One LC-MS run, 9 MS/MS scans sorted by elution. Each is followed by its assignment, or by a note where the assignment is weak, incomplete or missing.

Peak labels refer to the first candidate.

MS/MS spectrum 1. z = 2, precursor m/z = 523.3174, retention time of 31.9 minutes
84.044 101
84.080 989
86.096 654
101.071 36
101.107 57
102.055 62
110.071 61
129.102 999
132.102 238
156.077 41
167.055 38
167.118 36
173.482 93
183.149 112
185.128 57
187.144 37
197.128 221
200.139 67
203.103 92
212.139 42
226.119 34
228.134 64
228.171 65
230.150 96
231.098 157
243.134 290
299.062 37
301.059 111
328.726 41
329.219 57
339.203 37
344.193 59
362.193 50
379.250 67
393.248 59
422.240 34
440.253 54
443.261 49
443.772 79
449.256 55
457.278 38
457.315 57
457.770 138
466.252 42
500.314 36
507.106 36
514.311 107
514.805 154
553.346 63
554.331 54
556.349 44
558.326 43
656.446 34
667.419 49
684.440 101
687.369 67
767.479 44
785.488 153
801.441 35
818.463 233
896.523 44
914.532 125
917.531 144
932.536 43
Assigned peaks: 132.102 -> y1 +I; 362.193 -> y3 +TE; 818.463 -> y7; 917.531 -> y8 +V; 228.171 -> b2 +KV; 329.219 -> b3 +T; 457.315 -> b4 +K; 684.440 -> b6 +NI; 785.488 -> b7 +T; 393.248 -> b7++; 914.532 -> b8 +E; 457.770 -> b8++; 243.134 -> y2-H2O; 801.441 -> y7-NH3; 553.346 -> b5-H2O; 554.331 -> b5-NH3; 667.419 -> b6-NH3; 767.479 -> b7-H2O; 896.523 -> b8-H2O; 449.256 -> b8-NH3++; 101.107 -> a1; 656.446 -> a6; 514.311 -> parent-H2O++; 514.805 -> parent-NH3++; 200.139 -> internal-NI-CO; 203.103 -> internal-TE-CO; 212.139 -> internal-TK-H2O; 228.134 -> internal-NI; 230.150 -> internal-TK; 231.098 -> internal-TE; 344.193 -> internal-TKN; 443.261 -> internal-VTKN; 457.278 -> internal-TKNI; 84.044 -> imm. E-H2O; 84.080 -> imm. K-NH3; 86.096 -> imm. L/I; 102.055 -> imm. E
Assignment: KVTKNITEI
Confidence: secure, 98%

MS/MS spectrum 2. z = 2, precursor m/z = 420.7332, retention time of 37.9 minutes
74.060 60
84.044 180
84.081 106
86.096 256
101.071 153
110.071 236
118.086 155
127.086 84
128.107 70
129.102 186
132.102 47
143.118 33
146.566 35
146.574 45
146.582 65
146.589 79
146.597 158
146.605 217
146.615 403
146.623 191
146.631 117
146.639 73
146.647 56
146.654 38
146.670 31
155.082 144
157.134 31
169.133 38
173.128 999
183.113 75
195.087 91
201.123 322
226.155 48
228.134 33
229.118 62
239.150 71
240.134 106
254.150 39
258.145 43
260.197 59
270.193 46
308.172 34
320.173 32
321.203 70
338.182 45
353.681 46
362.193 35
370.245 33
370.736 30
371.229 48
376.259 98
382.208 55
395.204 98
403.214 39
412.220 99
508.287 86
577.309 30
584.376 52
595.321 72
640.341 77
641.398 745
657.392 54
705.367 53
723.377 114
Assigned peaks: 118.086 -> y1 +V; 640.341 -> y6; 201.123 -> b2 +SL; 338.182 -> b3 +H; 395.204 -> b4 +G; 508.287 -> b5 +I; 595.321 -> b6 +S; 723.377 -> b7 +Q; 362.193 -> b7++; 228.134 -> y2-H2O; 229.118 -> y2-NH3; 183.113 -> b2-H2O; 320.173 -> b3-H2O; 577.309 -> b6-H2O; 705.367 -> b7-H2O; 353.681 -> b7-NH3++; 173.128 -> a2; 412.220 -> parent-NH3++; 240.134 -> internal-GIS-H2O; 258.145 -> internal-GIS; 308.172 -> internal-LHG; 84.044 -> imm. Q-NH3; 86.096 -> imm. L/I; 101.071 -> imm. Q; 110.071 -> imm. H
Assignment: SLHGISQV
Confidence: favoured, 70%
Other contenders: SLHGLSQV (outside chance, 20%)

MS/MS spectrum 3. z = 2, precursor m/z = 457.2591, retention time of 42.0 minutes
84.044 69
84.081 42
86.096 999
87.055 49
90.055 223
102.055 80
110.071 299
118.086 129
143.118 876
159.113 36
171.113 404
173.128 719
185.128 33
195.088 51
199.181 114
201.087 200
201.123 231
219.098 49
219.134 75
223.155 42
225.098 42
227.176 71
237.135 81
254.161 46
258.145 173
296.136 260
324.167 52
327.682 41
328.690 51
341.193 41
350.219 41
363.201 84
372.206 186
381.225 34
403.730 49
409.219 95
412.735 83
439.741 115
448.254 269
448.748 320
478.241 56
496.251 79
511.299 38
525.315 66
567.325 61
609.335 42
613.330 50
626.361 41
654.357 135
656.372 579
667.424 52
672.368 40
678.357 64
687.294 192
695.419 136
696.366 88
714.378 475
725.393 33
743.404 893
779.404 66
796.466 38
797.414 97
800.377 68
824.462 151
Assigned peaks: no ion series assigned
Assignment: unidentified
Some peaks fit a peptide that may have been co-isolated: SLTGHISTV, 2+, precursor 457.75. Ions: 118.086 -> y1; 201.123 -> b2; 219.134 -> y2; 496.251 -> b5; 609.335 -> b6; 613.330 -> y6; 696.366 -> b7; 714.378 -> y7; 797.414 -> b8

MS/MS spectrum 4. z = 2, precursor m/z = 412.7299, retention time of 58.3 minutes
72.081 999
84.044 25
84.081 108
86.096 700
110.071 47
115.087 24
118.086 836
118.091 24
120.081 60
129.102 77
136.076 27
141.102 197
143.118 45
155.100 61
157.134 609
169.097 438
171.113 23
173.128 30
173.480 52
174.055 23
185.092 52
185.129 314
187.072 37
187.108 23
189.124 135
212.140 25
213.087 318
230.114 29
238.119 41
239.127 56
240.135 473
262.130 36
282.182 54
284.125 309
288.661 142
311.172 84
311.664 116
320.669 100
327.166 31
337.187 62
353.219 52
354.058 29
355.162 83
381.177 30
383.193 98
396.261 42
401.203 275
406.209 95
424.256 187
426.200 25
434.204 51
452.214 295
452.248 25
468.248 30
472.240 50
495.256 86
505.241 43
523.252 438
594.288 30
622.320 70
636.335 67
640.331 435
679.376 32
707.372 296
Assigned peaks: 118.086 -> y1 +V; 189.124 -> y2 +A; 169.097 -> b2 +PA; 240.135 -> b3 +A; 311.172 -> b4 +A; 426.200 -> b5 +D; 523.252 -> b6 +P; 636.335 -> b7 +L; 707.372 -> b8 +A; 171.113 -> y2-H2O; 505.241 -> b6-H2O; 141.102 -> a2; 212.140 -> a3; 495.256 -> a6; 679.376 -> a8; 157.134 -> internal-LA-CO; 185.092 -> internal-DP-CO; 185.129 -> internal-LA; 187.072 -> internal-AD; 213.087 -> internal-DP; 282.182 -> internal-PLA; 284.125 -> internal-ADP; 355.162 -> internal-AADP; 72.081 -> imm. V; 86.096 -> imm. L/I
Assignment: PAAADPLAV
Confidence: probable, 95%

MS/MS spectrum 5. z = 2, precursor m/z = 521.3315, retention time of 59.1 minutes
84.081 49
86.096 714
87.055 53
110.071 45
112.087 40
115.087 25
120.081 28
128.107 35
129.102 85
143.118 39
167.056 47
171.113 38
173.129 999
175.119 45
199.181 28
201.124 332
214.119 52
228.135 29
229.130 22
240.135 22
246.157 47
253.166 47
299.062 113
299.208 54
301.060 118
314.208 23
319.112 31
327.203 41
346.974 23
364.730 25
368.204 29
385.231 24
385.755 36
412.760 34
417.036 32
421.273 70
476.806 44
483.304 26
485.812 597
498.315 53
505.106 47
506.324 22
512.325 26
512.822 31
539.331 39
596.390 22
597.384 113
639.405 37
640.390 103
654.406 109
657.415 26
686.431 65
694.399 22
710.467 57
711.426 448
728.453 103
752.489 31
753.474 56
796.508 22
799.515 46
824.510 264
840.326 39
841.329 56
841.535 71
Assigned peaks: 246.157 -> y2 +RA; 728.453 -> y7; 364.730 -> y7++; 841.535 -> y8 +L; 421.273 -> y8++; 201.124 -> b2 +SL; 314.208 -> b3 +L; 796.508 -> b8; 476.806 -> b9++ +R; 229.130 -> y2-NH3; 385.231 -> y3-NH3; 498.315 -> y4-NH3; 597.384 -> y5-NH3; 654.406 -> y6-NH3; 711.426 -> y7-NH3; 824.510 -> y8-NH3; 412.760 -> y8-NH3++; 173.129 -> a2; 512.325 -> parent-H2O++; 512.822 -> parent-NH3++; 143.118 -> internal-LG-CO; 171.113 -> internal-LG; 214.119 -> internal-GGV; 228.135 -> internal-LGG; 327.203 -> internal-LGGV; 86.096 -> imm. L/I; 112.087 -> imm. R-NH3
Assignment: SLLGGVLRRA
Confidence: probable, 95%

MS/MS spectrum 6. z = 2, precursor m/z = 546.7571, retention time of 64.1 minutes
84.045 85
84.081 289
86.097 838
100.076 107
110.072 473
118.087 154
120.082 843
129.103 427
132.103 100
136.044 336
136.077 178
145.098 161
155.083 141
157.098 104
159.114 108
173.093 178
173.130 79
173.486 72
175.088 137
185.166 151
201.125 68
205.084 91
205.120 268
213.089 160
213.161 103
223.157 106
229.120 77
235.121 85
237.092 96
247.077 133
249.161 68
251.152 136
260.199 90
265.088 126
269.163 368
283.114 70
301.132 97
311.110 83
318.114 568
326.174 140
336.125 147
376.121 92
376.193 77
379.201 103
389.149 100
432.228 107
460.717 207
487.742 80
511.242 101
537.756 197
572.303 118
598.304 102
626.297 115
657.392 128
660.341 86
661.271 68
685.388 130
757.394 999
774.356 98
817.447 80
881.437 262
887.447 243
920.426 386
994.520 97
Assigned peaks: no ion series assigned
Assignment: none found

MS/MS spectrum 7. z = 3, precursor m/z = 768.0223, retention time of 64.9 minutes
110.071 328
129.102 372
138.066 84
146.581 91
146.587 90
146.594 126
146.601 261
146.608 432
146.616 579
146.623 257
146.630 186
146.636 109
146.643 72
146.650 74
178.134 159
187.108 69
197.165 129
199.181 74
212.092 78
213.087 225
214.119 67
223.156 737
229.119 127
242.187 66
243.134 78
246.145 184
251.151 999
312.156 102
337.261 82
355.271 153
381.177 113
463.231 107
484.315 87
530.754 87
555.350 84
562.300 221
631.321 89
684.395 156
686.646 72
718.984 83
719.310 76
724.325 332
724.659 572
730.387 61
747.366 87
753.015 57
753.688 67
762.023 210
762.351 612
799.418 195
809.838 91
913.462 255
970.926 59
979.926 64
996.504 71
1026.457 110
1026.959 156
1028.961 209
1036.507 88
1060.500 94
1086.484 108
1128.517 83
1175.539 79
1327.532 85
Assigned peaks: no ion series assigned
Assignment: unidentified

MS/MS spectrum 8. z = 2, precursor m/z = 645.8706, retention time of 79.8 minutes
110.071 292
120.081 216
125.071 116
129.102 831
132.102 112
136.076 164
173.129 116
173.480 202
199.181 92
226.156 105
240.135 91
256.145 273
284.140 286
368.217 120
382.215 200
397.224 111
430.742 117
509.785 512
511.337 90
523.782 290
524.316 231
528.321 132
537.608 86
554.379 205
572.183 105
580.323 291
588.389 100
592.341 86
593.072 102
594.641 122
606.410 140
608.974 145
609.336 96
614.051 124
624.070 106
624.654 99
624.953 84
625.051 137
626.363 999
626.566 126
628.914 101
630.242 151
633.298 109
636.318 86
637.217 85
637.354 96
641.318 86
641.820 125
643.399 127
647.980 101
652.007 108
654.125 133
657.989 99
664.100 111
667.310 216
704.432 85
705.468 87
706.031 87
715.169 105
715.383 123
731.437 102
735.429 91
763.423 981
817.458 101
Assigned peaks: no ion series assigned
Assignment: not identified

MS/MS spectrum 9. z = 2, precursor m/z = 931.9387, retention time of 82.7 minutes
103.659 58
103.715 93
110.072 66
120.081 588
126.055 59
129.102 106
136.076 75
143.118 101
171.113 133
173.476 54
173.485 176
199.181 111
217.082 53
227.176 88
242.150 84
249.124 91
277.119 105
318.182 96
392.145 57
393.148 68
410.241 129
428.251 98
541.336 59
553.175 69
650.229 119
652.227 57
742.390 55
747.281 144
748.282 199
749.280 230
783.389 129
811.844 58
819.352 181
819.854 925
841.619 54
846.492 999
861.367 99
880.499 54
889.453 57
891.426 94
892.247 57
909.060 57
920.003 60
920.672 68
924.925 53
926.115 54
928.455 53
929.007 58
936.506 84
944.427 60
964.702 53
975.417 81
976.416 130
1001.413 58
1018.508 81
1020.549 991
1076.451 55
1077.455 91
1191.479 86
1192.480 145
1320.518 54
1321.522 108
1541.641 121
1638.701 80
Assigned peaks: no ion series assigned
Assignment: not identified

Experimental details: This one is from Homo sapiens. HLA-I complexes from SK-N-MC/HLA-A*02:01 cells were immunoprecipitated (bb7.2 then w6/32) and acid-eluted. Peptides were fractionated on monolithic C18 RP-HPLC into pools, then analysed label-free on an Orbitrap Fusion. Recorded for this sample: run type: fraction series; strain: SK-N-MC expressing HLA-A*02:01; material: cells; health: Ewing sarcoma; treatment: interferon gamma; dose: 100 IU/mL; time: 24 h; extract: HLA class I peptides (bb7.2 immunoprecipitation); fraction: 4. Data were acquired on peptides that had not been treated with a protease. MS2 spectra: HCD, acquired on Orbitrap Fusion.